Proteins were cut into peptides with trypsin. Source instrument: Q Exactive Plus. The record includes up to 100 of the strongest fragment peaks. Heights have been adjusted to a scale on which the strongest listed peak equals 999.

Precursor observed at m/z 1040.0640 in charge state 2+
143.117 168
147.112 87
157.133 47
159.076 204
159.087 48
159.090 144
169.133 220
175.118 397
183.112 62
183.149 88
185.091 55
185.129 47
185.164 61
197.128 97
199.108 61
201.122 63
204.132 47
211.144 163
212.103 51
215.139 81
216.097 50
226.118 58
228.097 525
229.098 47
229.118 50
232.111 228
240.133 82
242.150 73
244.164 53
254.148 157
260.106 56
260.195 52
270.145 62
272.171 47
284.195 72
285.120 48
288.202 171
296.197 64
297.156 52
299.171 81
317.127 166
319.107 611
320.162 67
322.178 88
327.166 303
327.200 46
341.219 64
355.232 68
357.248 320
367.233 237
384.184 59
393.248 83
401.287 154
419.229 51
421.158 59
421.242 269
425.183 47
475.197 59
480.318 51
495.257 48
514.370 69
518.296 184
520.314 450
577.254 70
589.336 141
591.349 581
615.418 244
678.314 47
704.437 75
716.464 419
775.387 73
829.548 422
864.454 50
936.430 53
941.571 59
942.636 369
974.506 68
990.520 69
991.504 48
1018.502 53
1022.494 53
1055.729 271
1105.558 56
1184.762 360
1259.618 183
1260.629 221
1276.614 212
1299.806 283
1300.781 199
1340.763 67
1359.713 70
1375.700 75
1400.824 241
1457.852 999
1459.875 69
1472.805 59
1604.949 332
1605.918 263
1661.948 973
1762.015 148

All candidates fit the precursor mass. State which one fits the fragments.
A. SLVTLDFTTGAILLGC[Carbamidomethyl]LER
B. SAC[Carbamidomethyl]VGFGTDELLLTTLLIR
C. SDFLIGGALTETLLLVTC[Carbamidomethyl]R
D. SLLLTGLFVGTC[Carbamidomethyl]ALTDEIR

The answer is B. Count the b and y ions that match: 2 for A, 18 for B, 1 for C and 3 for D.

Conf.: 99%
Peak identities:
- y1, 175.118
- y2, 288.202
- y3, 401.287
- y4, 514.370
- y5, 615.418
- y6, 716.464
- y7, 829.548
- y8, 942.636
- y9, 1055.729
- y10, 1184.762
- y11, 1299.806
- y12, 1400.824
- y13, 1457.852
- y14, 1604.949
- y15, 1661.948
- b2, 159.076
- b3, 319.107
- b5, 475.197
- LT-H2O internal, 197.128
- LT internal, 215.139
- C[Carbamidomethyl]V-CO internal, 232.111
- C[Carbamidomethyl]V internal, 260.106
- C[Carbamidomethyl]VG internal, 317.127